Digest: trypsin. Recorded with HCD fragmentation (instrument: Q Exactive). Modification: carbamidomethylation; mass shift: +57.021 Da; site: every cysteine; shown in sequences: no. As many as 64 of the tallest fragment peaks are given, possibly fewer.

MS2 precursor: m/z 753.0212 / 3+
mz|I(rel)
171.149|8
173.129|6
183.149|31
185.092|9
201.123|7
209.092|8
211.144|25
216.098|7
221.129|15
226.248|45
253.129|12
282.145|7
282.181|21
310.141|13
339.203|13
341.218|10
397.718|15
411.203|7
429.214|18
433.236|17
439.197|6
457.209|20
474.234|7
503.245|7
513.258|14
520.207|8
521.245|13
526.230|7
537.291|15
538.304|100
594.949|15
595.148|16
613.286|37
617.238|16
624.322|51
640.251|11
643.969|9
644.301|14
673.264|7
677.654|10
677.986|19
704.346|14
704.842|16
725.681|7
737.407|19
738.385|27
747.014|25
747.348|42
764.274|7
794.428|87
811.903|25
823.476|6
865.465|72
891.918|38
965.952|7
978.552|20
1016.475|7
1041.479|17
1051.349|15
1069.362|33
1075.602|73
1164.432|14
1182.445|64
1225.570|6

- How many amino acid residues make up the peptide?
  Peptide length = 20 residues.

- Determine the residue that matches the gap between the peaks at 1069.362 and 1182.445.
  The residue matching the gap of 113.083 is leucine or isoleucine (L/I), residue mass 113.084.

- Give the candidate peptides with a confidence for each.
  EPTFCM[Oxidation]GDDIPLAGLSQRPH
P(correct): 99%

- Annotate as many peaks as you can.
  173.129 (LS-CO internal), 183.149 (IP-CO internal), 201.123 (LS internal), 209.092 (b2-H2O), 211.144 (IP internal), 216.098 (SQ internal), 253.129 (y2), 282.181 (PLA internal), 310.141 (b3-H2O), 339.203 (PLAG internal), 397.718 (y7(2+)), 433.236 (y8(2+)), 457.209 (b4-H2O), 537.291 (y4), 538.304 (y10(2+)), 617.238 (b5-H2O), 624.322 (y5), 643.969 (y17(3+)), 644.301 (y17(3+) isotope), 677.654 (y18(3+)), 677.986 (y18(3+) isotope), 737.407 (y6), 738.385 (y14(2+)), 747.014 (parent-H2O(3+)), 747.348 (parent-NH3(3+)), 764.274 (b6-H2O), 794.428 (y7), 811.903 (y15(2+)), 865.465 (y8), 891.918 (y16(2+)), 978.552 (y9), 1051.349 (b9-H2O), 1069.362 (b9), 1075.602 (y10), 1164.432 (b10-H2O), 1182.445 (b10)